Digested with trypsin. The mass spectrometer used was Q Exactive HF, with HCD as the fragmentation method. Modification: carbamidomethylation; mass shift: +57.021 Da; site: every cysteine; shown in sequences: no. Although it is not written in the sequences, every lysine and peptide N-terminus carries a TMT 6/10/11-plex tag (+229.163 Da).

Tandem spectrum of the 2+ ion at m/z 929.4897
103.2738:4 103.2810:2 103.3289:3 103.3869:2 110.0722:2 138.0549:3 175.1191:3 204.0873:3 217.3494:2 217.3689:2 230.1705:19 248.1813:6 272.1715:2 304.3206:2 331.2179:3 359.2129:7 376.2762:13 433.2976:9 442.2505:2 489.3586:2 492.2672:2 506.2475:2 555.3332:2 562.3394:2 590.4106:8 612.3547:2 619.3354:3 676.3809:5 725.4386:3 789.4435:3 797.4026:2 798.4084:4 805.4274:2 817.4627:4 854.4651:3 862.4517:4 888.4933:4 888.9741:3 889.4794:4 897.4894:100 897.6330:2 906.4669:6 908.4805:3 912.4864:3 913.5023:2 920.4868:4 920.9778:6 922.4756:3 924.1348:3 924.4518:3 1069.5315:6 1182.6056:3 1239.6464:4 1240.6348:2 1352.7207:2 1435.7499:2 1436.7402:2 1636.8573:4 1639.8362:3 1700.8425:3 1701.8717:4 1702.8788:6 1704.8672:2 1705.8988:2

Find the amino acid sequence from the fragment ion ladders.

The precursor ion at m/z 929.4897 carries charge 2+, so its neutral mass is 1856.965 Da.

y-ion ladder, read starting at the C-terminus, from H2O plus a proton (19.018):
y1 376.2762: +357.2584 = K(+229.16)
y2 433.2976: +57.0214 = G
y3 562.3394: +129.0418 = E
y4 676.3809: +114.0415 = N
y5 805.4274: +129.0465 = E
y6 906.4669: +101.0395 = T
y7 1069.5315: +163.0646 = Y
y9 1239.6464: +170.1149 = possibly A + V, or G + L/I (order not shown)
y10 1352.7207: +113.0743 = L/I
Mass difference, last y ion to MH+: 505.25 = possibly E + M(+15.99), after taking off the terminal +229.16 (order not shown)

b ions read from the N-terminal end; the starting point is a proton (1.007):
b1 359.2129: +358.2056 = E with the terminal +229.16
b2 506.2475: +147.0346 = M(+15.99)
b3 619.3354: +113.0879 = L/I
b5 789.4435: +170.1081 = possibly A + V, or G + L/I (order not shown)
b(n) 1182.6056: +393.1621 = a gap (residues unknown)

These steps get as far as EM[Oxidation]L[170.1081 Da]YTENEGK, leaving the gaps open. Leu and Ile weigh the same, so both are written L.

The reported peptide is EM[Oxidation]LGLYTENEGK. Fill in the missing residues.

GL accounts for the 170.1081 gap (calc. 170.106).
The whole peptide comes to 1856.960 Da, against 1856.965 measured.

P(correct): 0.99
Assigned peaks:
cleaved tag: 230.1705
a1: 331.2179
b1: 359.2129
y1: 376.2762
y2: 433.2976
b2-CH4SO: 442.2505
b2: 506.2475
b3-CH4SO: 555.3332
y3: 562.3394
b4-CH4SO: 612.3547
b3: 619.3354
y4: 676.3809
b5-CH4SO: 725.4386
b5: 789.4435
y5: 805.4274
prec-CH4SO++: 897.4894
y6: 906.4669
prec-H2O++: 920.4868
prec-NH3++: 920.9778
y7: 1069.5315
b8: 1182.6056
y9: 1239.6464
y10: 1352.7207